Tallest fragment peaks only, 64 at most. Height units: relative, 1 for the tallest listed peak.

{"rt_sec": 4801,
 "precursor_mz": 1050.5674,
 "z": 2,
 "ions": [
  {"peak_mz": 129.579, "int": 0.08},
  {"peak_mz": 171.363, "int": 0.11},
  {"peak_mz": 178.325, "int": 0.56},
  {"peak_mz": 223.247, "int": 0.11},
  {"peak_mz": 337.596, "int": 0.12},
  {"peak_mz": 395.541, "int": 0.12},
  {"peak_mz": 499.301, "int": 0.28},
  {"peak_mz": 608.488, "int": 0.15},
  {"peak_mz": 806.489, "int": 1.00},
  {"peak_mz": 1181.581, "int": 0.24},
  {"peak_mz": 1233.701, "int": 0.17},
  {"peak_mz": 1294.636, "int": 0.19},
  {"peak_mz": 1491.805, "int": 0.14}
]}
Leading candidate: APVVELEEGEQLPPLPQVR
Est. probability: 0.90
Modifications: none
Chemical formula: C94H154N24O30
Error: -2.9 ppm
Explained intensity: 62%
Backbone bonds with an ion: 5 of 18
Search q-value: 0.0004
Residues whose order the peaks leave open: A1-L6, G9-Q11, P13-L15, P16-R19
What each peak is:
* 499.301 = y4
* 806.489 = y7
* 1181.581 = b11
* 1233.701 = y11
* 1294.636 = b12
* 1491.805 = y13

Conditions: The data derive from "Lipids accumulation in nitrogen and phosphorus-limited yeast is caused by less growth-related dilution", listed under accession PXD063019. The study covers Yarrowia lipolytica and Rhodotorula toruloides. Proteolysis was carried out with trypsin. Frag. method: HCD.